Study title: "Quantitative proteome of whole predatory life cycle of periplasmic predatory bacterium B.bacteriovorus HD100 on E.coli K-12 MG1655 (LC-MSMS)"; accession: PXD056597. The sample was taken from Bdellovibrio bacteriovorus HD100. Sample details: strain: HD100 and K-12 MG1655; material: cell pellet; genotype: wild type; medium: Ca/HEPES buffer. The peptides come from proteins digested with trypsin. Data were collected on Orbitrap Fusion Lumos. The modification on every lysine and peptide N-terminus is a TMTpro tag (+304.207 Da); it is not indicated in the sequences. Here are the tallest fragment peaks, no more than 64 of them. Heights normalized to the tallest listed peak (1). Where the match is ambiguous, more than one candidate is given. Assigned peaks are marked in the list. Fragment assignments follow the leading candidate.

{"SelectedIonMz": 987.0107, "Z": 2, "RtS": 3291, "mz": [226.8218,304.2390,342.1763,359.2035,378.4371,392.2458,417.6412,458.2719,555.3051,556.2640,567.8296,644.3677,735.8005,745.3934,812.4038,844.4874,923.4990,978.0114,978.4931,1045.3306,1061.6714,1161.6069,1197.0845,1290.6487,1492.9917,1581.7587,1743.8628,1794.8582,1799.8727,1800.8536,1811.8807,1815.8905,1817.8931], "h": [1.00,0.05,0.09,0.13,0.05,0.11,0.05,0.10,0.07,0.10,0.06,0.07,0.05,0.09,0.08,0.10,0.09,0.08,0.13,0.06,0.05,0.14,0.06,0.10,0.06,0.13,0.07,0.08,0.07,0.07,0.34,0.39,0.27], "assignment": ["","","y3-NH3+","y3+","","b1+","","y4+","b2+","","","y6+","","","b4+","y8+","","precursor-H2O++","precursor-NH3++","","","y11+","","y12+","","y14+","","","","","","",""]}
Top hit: SYQESTESISVVPSR (confidence 0.99)
Mods: only the fixed ones
Formula: C78[13C]7H138N20[15N]2O31
Error: -0.3 ppm
Intensity explained: 30%
Bonds covered: 8 of 14
From protein: TonB-dependent receptor (Bd1572, Q6MMQ4)
Position in protein: 46-60
Species: Bdellovibrio bacteriovorus
Observed mass: 1972.007 Da